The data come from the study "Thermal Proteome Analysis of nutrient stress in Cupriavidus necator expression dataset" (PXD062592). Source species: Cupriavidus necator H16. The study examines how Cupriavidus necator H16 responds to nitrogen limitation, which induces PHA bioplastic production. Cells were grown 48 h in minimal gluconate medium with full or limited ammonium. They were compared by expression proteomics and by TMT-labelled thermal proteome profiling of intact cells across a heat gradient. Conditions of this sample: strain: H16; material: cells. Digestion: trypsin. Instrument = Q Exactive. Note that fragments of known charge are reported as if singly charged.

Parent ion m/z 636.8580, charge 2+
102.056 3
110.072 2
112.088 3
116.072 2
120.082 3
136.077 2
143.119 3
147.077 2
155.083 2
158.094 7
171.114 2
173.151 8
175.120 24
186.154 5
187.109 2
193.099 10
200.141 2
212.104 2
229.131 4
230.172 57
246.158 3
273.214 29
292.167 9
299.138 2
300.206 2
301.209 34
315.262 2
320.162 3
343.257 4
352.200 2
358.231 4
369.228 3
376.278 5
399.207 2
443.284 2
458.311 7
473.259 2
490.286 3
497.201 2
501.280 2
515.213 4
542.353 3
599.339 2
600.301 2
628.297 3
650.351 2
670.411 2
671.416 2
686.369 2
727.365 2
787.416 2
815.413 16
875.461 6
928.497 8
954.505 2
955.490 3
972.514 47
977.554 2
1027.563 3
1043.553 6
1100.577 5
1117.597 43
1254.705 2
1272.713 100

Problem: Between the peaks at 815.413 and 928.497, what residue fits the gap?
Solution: Delta = 113.084; match: leucine or isoleucine (L/I) (residue mass 113.084).

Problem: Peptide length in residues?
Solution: Peptide length = 11 residues.

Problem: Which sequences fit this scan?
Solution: [TMT6plex]-APGGSSEIVAR (0.99)

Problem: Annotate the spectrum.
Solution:
* 102.06 = immonium E
* 112.09 = immonium R-NH3
* 158.09 = y1-NH3
* 175.12 = y1
* 212.10 = internal PGG
* 229.13 = y2-NH3
* 230.17 = intact tag
* 246.16 = y2
* 273.21 = a1
* 299.14 = internal PGGS
* 301.21 = b1
* 458.31 = y4
* 515.21 = internal PGGSSE
* 599.34 = b5
* 686.37 = b6
* 787.42 = a7
* 815.41 = b7
* 875.46 = y9
* 928.50 = b8
* 954.51 = y10-H2O
* 955.49 = y10-NH3
* 972.51 = y10
* 1027.56 = b9
* 1272.71 = precursor